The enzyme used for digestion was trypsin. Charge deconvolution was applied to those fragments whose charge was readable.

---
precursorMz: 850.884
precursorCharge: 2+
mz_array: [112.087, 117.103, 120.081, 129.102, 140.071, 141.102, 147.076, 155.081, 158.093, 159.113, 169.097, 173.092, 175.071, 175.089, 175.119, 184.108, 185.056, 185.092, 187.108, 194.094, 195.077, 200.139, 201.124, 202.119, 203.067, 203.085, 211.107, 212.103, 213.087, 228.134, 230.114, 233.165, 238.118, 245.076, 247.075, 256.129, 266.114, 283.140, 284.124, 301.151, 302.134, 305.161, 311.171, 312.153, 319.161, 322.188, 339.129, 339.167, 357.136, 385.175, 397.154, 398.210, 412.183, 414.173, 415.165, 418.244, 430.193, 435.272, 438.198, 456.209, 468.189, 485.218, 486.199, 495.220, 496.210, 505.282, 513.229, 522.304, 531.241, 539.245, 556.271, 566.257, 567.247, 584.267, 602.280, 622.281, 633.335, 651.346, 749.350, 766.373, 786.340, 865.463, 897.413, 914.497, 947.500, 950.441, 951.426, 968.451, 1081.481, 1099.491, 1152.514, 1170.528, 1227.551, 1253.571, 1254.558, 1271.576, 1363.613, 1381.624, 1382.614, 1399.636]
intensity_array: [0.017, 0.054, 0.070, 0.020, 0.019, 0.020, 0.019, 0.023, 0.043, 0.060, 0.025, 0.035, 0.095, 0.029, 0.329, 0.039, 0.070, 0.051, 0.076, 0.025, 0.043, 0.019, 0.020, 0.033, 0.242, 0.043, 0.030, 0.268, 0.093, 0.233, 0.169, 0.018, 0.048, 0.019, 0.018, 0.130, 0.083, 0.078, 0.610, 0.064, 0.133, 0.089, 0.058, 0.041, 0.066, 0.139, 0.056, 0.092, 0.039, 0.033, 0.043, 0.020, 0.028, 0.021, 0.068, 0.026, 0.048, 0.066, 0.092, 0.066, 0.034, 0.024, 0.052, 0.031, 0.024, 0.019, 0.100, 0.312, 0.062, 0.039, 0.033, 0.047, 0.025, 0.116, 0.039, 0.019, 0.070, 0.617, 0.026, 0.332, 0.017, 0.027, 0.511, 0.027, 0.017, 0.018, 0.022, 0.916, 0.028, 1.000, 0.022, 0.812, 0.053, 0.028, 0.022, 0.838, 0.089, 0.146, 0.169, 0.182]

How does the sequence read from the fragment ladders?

Since the precursor at m/z 850.884 has charge 2+, its neutral mass is 1699.753 Da.

Reading the y ions from the C-terminus, with water plus a proton (19.018) as the start:
y1 175.119: +156.101 = R
y2 322.188: +147.069 = F
y3 435.272: +113.084 = L/I
y4 522.304: +87.032 = S
y5 651.346: +129.042 = E
y6 766.373: +115.027 = D
y7 897.413: +131.040 = M
y8 968.451: +71.038 = A
y9 1099.491: +131.040 = M
y10 1170.528: +71.037 = A
y11 1271.576: +101.048 = T
y12 1399.636: +128.060 = Q
From the last y ion to the intact peptide (MH+): 301.12 = a gap that may be D + W (this step gives no order)

We read the b series from the N-terminus, starting from a proton (1.007):
b2 203.067: +202.060 = a gap that may be A + M, or D + S (this step gives no order)
b3 302.134: +99.067 = V
b4 430.193: +128.059 = Q
b5 531.241: +101.048 = T
b6 602.280: +71.039 = A

That gives [gap 202.060]VQTAMAMDESLFR; these steps do not settle the rest. Read L as L or I.

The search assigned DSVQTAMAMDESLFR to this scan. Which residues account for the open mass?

The gap of 202.060 is DS, calculated 202.059.
Peptide mass: 1699.755 Da (calculated).

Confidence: 0.99
Annotation: {"y1": 175.119, "y2": 322.188, "y3": 435.272, "y4": 522.304, "y5": 651.346, "y6": 766.373, "y7": 897.413, "y8": 968.451, "y9": 1099.491, "y10": 1170.528, "y11": 1271.576, "y12": 1399.636, "b2": 203.067, "b3": 302.134, "b4": 430.193, "b5": 531.241, "b6": 602.280, "y1-NH3": 158.093, "y2-NH3": 305.161, "y3-NH3": 418.244, "y4-NH3": 505.282, "y5-H2O": 633.335, "y6-NH3": 749.350, "y8-H2O": 950.441, "y8-NH3": 951.426, "y9-H2O": 1081.481, "y10-H2O": 1152.514, "y11-H2O": 1253.571, "y11-NH3": 1254.558, "y12-H2O": 1381.624, "y12-NH3": 1382.614, "b2-H2O": 185.056, "b3-H2O": 284.124, "b4-H2O": 412.183, "b5-H2O": 513.229, "b6-H2O": 584.267, "b8-H2O": 786.340, "a2": 175.071, "internal TA-H2O": 155.081, "internal SV-CO": 159.113, "internal SV-H2O": 169.097, "internal TA": 173.092, "internal AM-CO": 175.089, "internal SV": 187.108, "internal VQ-CO": 200.139, "internal SL": 201.124, "internal QT-CO": 202.119, "internal AM": 203.085, "internal QT-H2O": 212.103, "internal VQ": 228.134, "internal QT": 230.114, "internal DE": 245.076, "internal MD": 247.075, "internal QTA-H2O": 283.140, "internal QTA": 301.151, "immonium R-NH3": 112.087, "immonium F": 120.081}